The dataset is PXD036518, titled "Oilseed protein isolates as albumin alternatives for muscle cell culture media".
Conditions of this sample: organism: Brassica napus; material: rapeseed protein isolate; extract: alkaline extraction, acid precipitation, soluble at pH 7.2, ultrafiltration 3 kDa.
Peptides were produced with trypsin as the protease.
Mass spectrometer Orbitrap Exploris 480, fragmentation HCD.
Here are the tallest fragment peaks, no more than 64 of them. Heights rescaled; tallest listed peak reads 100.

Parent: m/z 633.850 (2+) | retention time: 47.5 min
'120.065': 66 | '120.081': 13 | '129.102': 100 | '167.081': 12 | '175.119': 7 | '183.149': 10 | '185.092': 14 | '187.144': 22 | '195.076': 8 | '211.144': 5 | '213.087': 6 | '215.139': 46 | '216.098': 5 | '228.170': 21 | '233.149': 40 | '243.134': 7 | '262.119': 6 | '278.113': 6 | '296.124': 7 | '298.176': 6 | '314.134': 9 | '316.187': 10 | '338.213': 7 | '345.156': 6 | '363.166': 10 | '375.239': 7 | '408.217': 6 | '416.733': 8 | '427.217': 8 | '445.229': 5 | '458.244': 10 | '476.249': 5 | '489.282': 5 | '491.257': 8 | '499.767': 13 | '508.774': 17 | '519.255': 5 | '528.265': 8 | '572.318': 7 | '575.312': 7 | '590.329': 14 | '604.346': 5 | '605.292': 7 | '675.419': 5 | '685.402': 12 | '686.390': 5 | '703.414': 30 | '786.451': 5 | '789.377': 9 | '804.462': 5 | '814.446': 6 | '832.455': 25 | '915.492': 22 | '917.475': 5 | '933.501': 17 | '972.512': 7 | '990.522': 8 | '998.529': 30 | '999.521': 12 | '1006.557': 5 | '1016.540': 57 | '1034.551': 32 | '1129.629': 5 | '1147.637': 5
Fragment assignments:
120.065: y1 +T
233.149: y2 +L
228.170: b2 +VK
375.239: b3 +F
489.282: b4 +N
590.329: b5 +T
703.414: b6 +I
832.455: b7 +E
416.733: b7(2+)
933.501: b8 +T
1034.551: b9 +T
1147.637: b10 +L
215.139: y2-H2O
316.187: y3-H2O
575.312: y10-H2O(2+)
211.144: b2-NH3
572.318: b5-H2O
685.402: b6-H2O
686.390: b6-NH3
814.446: b7-H2O
408.217: b7-NH3(2+)
915.492: b8-H2O
1016.540: b9-H2O
508.774: b9-H2O(2+)
1129.629: b10-H2O
675.419: a6
804.462: a7
1006.557: a9
216.098: internal-NT
243.134: internal-IE
262.119: internal-FN
345.156: internal-FNT-H2O
363.166: internal-FNT
445.229: internal-TIET
476.249: internal-FNTI
120.081: imm. F
Peptide call: VKFNTIETTLT - confident, 99%
Modified residues: none
Calculated monoisotopic mass: 1265.6867 Da
Share of listed intensity explained: 60%
Backbone bonds with an ion: 9 of 10
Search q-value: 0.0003
Observed mass: 1265.685 Da